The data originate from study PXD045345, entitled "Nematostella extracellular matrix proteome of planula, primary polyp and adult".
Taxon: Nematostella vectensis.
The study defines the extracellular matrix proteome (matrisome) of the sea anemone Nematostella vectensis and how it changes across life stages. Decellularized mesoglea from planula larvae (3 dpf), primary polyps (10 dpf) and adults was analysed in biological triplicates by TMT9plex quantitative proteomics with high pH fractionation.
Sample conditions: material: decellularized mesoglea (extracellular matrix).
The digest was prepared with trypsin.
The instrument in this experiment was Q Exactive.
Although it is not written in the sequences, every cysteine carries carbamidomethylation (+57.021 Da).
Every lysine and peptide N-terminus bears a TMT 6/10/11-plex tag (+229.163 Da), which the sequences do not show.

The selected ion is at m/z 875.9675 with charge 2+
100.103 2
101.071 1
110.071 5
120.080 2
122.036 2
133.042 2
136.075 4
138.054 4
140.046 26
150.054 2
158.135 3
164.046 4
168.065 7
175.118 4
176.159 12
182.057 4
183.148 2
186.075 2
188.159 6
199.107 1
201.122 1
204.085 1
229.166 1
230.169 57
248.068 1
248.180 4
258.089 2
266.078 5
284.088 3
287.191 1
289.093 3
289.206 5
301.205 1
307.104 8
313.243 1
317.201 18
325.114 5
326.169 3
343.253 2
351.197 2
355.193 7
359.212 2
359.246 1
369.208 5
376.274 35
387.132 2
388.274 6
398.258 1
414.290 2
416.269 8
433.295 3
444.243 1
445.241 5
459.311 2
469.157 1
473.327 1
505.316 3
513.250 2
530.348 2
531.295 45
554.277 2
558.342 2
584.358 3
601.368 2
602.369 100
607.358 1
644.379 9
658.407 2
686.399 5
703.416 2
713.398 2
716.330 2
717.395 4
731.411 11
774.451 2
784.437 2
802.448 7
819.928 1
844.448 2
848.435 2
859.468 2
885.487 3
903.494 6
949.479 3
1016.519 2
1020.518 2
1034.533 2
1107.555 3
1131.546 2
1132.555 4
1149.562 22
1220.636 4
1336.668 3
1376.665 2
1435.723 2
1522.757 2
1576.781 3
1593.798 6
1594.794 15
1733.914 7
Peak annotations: 376.274 -> y1 | 505.316 -> y2 | 602.369 -> y3 | 717.395 -> y4 | 848.435 -> y5 | 949.479 -> y6 | 1020.518 -> y7 | 1107.555 -> y8 | 554.277 -> y8^2 | 1220.636 -> y9 | 317.201 -> b1 | 416.269 -> b2 | 531.295 -> b3 | 644.379 -> b4 | 731.411 -> b5 | 802.448 -> b6 | 903.494 -> b7 | 1034.533 -> b8 | 1149.562 -> b9 | 359.246 -> y1-NH3 | 584.358 -> y3-H2O | 398.258 -> b2-H2O | 713.398 -> b5-H2O | 784.437 -> b6-H2O | 885.487 -> b7-H2O | 1016.519 -> b8-H2O | 1131.546 -> b9-H2O | 289.206 -> a1 | 388.274 -> a2 | 703.416 -> a5 | 774.451 -> a6 | 201.122 -> int(LS) | 230.169 -> whole tag
Rank 1: SVDLSATMDPEK
ID confidence: 0.99
Modified residues: only the fixed ones | Chemical formula: C69[13C]8H129N15[15N]2O26S